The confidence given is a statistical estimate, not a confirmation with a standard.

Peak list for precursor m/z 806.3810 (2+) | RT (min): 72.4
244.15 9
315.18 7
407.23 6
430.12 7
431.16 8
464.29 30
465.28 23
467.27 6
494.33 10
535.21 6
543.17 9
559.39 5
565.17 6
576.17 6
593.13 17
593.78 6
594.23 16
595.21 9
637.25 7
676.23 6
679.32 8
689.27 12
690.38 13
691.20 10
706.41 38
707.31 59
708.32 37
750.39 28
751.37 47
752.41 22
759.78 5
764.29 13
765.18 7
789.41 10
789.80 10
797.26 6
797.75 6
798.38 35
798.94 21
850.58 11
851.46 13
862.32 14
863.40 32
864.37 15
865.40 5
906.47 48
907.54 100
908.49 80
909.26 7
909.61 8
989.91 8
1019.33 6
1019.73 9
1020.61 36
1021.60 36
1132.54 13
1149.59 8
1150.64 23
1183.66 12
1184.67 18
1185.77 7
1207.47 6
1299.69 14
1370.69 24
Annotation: 407.23 [y3] | 464.29 [y4] | 535.21 [y5] | 750.39 [y7] | 906.47 [y9] | 1019.73 [y10] | 244.15 [b2] | 315.18 [b3] | 430.12 [b4] | 593.13 [b5] | 706.41 [b6] | 862.32 [b8] | 576.17 [b5-NH3] | 689.27 [b6-NH3] | 565.17 [a5] | 797.26 [p-H2O 2+]
Call: DQADYIGVNTAGPYK
Confidence: high, 99%
Modifications: none; Formula: C71H106N18O25; Calculated mass: 1610.7577 Da; Precursor mass error: -6.3 ppm; Matched intensity: 22%; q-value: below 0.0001; Protein: Adenosylhomocysteinase (AB1Y20_002064, A0AB34J6W0); Protein's organism: Prymnesium parvum; Precursor neutral mass: 1610.747 Da; Order taken from the database: D1-Q2, G7-V8, N9-T10, P13-K15

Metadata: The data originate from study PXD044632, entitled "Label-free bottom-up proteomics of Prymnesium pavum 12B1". Organism(s): Prymnesium parvum. The sample: strain: 12B1; material: lyophilized cell pellet; extract: tryptic peptides (urea/SDS lysate). Cleavage enzyme: trypsin. Peptides were fragmented with CID and the spectra were recorded on Orbitrap Fusion. Fragment masses are of low resolution, good to about 0.5 m/z.